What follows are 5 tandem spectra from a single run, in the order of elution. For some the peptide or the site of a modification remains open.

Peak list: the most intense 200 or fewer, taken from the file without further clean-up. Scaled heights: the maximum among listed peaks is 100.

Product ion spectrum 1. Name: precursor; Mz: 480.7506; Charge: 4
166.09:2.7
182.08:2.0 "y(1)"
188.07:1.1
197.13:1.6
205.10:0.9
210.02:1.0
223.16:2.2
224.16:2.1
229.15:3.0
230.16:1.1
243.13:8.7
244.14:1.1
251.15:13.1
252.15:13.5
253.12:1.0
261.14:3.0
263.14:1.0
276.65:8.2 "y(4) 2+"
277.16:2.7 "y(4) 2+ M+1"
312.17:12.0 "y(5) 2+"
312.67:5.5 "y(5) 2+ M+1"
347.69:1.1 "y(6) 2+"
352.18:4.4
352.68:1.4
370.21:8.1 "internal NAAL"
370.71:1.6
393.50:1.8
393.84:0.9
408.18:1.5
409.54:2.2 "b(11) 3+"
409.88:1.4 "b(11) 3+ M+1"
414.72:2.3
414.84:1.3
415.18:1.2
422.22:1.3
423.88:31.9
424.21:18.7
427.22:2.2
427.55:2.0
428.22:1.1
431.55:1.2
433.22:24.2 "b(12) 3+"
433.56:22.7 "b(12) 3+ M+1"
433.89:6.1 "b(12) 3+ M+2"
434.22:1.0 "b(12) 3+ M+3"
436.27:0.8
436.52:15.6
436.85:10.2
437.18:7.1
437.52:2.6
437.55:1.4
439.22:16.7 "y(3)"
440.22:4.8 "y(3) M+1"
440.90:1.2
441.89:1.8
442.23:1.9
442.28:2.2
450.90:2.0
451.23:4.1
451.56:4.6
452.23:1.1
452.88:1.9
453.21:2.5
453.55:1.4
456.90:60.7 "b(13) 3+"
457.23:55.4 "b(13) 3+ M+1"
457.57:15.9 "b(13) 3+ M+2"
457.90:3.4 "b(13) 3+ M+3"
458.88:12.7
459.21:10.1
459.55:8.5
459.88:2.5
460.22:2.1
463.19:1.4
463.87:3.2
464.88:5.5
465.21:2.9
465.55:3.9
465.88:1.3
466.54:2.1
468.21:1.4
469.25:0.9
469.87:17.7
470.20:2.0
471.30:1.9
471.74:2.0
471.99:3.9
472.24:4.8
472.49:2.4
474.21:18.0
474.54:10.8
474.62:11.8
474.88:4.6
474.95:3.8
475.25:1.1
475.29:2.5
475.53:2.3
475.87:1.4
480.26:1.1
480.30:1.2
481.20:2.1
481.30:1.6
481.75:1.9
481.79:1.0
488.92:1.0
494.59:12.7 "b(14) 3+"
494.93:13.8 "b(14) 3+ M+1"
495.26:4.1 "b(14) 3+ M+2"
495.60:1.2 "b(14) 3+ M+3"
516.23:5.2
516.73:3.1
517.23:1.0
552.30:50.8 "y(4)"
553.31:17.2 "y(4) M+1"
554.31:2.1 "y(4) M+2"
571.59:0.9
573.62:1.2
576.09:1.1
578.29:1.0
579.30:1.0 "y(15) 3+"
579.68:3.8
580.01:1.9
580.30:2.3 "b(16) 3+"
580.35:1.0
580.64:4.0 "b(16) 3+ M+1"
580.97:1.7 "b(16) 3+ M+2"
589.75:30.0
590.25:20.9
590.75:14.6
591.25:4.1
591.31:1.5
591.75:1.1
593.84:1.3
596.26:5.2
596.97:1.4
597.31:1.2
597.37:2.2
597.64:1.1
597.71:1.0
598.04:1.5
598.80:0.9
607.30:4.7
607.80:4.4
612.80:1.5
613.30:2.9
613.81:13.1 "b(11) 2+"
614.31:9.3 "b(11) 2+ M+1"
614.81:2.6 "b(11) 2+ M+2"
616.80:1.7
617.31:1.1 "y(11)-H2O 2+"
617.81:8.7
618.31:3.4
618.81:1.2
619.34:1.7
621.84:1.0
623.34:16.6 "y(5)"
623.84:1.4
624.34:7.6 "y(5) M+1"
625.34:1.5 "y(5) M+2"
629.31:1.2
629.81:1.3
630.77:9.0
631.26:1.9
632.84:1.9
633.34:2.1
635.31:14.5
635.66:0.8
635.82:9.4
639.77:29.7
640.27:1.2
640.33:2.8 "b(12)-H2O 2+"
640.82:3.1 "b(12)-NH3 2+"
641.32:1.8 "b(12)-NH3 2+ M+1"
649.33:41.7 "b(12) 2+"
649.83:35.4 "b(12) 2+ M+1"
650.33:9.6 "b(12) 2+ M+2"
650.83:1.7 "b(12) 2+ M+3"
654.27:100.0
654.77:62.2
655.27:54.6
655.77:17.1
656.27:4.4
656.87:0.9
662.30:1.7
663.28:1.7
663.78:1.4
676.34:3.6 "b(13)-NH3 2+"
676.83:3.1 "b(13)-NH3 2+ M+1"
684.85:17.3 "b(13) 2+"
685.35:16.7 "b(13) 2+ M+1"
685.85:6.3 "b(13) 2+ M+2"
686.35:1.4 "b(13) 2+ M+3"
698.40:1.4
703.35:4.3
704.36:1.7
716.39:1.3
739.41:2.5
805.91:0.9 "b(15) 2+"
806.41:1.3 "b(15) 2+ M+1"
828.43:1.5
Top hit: ALAERQKAEDNAALEKY (probable)

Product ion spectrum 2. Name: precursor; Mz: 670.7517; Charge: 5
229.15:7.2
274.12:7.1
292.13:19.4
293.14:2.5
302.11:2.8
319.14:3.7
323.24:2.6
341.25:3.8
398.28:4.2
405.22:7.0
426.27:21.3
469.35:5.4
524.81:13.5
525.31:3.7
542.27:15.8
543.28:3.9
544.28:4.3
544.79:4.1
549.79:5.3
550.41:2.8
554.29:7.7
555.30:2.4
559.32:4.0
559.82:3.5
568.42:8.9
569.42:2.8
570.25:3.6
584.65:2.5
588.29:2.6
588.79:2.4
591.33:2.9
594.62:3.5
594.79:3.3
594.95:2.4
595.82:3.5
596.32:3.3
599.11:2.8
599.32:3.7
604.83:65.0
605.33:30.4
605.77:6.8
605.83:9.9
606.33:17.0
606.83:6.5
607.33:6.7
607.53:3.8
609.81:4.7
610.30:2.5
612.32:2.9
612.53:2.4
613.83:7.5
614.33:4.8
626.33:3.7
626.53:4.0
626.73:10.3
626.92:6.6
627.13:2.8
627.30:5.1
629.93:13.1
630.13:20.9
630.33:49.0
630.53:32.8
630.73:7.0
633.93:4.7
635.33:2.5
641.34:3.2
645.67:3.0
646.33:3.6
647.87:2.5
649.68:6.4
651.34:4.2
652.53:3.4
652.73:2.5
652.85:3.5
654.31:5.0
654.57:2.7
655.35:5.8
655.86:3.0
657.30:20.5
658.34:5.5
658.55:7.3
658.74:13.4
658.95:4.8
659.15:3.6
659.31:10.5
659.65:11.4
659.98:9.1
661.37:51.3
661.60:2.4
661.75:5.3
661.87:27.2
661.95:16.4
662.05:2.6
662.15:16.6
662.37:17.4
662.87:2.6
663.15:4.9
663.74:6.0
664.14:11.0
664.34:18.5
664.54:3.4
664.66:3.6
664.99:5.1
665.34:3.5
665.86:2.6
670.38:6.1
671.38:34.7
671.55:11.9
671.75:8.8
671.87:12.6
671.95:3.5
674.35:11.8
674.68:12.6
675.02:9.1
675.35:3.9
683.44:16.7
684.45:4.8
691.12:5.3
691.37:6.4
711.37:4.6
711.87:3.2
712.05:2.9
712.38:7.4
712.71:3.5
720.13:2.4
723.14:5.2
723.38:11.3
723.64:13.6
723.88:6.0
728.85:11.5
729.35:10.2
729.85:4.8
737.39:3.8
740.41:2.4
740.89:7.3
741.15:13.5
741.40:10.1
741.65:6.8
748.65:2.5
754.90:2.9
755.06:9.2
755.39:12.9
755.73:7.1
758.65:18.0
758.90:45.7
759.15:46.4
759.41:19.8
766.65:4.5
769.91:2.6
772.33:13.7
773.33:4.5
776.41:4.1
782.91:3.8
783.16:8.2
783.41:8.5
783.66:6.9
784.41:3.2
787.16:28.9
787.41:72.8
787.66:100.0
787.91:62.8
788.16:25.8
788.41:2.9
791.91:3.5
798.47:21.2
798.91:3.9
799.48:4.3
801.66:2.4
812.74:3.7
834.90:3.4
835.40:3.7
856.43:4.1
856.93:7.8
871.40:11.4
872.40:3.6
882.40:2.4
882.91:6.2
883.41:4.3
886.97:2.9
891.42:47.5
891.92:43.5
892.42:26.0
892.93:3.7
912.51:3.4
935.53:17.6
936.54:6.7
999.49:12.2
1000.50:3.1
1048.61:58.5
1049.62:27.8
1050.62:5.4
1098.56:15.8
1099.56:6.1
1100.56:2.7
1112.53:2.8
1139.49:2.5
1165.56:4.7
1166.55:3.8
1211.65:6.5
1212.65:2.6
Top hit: unassigned

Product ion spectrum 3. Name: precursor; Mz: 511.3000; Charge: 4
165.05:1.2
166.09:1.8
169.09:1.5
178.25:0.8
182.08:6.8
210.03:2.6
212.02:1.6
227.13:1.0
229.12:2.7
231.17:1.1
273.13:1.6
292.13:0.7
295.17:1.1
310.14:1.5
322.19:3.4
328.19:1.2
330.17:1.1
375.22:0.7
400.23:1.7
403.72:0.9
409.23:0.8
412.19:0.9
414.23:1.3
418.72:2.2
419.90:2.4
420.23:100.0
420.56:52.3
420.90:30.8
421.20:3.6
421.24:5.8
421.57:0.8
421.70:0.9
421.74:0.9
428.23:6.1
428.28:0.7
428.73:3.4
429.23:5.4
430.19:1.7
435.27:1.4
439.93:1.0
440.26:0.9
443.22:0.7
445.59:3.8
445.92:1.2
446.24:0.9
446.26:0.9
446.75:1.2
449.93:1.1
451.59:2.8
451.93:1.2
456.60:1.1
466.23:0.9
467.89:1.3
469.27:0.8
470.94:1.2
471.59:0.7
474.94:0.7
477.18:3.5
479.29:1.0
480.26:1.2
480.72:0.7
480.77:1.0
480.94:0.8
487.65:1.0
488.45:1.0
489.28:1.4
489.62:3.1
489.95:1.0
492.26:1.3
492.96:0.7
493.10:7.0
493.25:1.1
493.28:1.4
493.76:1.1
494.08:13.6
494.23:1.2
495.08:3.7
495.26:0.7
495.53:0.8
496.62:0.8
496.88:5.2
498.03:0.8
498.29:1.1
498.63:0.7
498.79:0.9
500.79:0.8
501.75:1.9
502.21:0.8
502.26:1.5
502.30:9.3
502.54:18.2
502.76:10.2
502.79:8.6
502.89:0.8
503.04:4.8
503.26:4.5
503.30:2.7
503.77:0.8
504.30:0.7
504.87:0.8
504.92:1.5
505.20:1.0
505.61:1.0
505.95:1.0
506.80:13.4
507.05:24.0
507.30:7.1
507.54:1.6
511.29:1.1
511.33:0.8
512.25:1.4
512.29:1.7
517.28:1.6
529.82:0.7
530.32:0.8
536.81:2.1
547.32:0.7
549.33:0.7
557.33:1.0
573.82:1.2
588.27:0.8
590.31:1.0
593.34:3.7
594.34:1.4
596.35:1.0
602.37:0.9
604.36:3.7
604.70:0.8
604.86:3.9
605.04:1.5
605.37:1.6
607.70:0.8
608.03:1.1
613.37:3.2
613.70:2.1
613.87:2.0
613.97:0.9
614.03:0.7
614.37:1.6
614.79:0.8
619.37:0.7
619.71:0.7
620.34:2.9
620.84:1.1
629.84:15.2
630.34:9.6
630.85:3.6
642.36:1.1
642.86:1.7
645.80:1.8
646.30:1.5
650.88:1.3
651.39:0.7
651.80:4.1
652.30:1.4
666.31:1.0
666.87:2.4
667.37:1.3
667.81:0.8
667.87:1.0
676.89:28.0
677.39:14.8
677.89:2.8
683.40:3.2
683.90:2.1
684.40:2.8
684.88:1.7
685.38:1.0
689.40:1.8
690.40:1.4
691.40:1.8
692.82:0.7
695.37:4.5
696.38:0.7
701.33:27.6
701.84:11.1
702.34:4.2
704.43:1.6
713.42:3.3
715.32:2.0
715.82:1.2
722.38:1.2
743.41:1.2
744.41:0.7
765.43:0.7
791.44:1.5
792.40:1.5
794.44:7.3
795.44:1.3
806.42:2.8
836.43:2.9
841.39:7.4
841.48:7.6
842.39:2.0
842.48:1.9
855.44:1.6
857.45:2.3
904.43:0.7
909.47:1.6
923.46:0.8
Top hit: unassigned

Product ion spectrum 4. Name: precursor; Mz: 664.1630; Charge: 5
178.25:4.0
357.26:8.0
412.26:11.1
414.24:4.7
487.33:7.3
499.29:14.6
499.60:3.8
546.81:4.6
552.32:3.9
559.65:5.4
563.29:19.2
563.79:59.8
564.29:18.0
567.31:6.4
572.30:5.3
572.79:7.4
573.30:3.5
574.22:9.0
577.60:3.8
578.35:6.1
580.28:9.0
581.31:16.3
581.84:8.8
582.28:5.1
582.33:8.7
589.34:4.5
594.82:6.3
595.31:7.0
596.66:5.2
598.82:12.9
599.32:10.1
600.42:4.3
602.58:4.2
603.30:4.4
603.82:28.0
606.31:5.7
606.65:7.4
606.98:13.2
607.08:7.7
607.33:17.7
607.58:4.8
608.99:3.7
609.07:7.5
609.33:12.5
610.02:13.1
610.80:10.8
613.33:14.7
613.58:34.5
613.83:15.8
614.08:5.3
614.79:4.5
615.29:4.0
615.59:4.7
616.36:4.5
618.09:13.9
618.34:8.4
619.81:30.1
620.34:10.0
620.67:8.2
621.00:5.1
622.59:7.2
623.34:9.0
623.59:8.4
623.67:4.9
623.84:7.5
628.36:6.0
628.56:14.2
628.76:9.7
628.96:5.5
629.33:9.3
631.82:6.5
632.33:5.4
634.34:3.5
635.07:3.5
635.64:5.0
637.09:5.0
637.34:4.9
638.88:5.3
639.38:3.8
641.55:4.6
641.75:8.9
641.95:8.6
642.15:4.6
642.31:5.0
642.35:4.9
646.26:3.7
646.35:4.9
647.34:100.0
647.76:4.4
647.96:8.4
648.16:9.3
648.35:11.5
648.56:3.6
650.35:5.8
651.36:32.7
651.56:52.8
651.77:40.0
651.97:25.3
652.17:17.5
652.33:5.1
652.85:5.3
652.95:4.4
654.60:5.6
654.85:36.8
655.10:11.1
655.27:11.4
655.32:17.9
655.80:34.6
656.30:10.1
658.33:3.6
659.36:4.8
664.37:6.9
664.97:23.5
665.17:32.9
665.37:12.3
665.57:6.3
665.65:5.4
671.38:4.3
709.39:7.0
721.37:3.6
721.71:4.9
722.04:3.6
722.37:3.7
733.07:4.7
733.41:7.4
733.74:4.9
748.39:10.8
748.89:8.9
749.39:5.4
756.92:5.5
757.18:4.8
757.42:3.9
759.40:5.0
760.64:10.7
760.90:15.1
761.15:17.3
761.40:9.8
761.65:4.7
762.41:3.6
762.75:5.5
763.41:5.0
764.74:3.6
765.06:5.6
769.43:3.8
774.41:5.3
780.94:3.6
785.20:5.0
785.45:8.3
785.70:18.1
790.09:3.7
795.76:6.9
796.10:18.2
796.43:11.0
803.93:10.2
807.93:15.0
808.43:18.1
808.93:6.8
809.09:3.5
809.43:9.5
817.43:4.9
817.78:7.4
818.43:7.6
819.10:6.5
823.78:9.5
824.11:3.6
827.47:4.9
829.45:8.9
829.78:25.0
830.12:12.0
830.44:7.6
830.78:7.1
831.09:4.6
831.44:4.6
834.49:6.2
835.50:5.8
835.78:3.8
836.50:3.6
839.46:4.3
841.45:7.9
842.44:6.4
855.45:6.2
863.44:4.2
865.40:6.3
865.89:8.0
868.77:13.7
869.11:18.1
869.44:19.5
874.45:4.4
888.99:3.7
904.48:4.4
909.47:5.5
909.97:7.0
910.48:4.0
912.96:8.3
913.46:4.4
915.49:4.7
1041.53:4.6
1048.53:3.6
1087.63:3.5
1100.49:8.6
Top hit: unknown

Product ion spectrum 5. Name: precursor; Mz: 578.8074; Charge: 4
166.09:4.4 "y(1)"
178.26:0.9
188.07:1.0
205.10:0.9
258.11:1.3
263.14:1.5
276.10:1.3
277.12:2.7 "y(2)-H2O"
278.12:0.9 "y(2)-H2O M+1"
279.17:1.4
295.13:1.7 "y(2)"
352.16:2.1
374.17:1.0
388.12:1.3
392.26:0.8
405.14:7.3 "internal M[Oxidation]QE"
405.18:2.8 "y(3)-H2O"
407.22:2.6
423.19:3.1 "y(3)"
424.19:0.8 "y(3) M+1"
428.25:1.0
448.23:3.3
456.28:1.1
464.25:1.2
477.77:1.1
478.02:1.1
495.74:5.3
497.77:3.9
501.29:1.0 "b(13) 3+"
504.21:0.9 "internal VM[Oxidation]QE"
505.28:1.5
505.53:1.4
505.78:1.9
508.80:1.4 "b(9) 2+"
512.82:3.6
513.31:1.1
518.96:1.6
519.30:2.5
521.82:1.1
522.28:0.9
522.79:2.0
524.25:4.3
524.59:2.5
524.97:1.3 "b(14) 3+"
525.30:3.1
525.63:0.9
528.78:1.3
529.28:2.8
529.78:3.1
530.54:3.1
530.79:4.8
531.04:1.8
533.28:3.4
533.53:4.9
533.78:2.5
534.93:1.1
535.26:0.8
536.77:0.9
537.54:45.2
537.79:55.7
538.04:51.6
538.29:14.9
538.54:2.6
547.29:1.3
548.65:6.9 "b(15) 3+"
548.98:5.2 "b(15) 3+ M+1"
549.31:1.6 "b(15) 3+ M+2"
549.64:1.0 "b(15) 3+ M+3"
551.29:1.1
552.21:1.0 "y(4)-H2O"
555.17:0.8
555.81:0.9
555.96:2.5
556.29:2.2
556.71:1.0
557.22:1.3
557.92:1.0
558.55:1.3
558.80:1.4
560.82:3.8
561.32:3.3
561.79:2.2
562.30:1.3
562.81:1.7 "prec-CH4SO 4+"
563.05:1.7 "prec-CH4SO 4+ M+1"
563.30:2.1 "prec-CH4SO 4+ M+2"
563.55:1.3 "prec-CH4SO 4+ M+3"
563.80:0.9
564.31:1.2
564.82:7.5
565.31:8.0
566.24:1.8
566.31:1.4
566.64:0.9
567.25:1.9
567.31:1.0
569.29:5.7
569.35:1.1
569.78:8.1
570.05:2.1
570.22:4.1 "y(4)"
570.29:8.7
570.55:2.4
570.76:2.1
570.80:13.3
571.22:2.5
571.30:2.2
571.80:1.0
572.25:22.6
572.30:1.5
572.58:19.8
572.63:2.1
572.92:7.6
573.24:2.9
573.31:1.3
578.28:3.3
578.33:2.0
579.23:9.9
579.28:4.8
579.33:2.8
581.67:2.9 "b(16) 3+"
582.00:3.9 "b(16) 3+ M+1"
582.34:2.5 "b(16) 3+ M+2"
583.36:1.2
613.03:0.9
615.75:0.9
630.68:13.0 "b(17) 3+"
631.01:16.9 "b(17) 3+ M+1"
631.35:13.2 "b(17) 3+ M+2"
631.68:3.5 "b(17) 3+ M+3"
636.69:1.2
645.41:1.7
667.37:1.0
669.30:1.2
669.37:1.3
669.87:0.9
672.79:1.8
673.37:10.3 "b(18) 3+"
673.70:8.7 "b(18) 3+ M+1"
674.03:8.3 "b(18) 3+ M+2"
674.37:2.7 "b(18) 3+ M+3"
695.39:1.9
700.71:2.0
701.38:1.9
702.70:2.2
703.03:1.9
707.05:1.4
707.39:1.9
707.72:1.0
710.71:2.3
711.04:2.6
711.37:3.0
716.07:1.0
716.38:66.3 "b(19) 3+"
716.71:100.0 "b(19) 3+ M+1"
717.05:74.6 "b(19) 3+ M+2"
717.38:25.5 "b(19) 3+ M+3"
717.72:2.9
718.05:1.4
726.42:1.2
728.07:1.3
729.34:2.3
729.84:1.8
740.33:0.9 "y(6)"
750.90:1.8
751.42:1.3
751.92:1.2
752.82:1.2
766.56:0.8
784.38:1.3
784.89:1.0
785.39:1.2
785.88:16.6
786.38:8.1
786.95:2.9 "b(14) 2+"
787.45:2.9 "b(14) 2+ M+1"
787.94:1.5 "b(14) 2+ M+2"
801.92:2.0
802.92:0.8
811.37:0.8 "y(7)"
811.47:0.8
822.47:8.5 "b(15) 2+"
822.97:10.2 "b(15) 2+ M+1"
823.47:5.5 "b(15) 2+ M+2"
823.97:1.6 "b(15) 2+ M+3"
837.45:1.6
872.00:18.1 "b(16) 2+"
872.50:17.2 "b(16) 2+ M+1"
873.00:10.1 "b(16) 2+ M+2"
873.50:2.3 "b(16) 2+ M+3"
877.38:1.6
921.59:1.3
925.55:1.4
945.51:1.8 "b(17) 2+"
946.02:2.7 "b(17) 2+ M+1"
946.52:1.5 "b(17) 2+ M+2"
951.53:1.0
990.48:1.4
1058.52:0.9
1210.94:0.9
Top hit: KEHIPVAQLVRETAAVM[Oxidation]QEF (probable)

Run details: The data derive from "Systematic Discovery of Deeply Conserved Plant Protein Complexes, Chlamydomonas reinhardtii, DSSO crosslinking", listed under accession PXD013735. The material is from Chlamydomonas reinhardtii. Co-fractionation and crosslinking mass spectrometry to discover conserved protein complexes in Chlamydomonas reinhardtii. A native cell extract was separated by size exclusion chromatography. Each fraction was crosslinked with DSSO and digested with trypsin or chymotrypsin, and each digest was run twice. Conditions of this sample: run type: fraction series; strain: UTEX 90; material: whole-cell native extract; treatment: DSSO crosslinking (0.5 mM, 1 hour); extract: size exclusion chromatography fraction of native extract; fraction: SEC fraction 16. Digest: chymotrypsin. Peptides were fragmented with CID and the spectra were recorded on Orbitrap Fusion Lumos.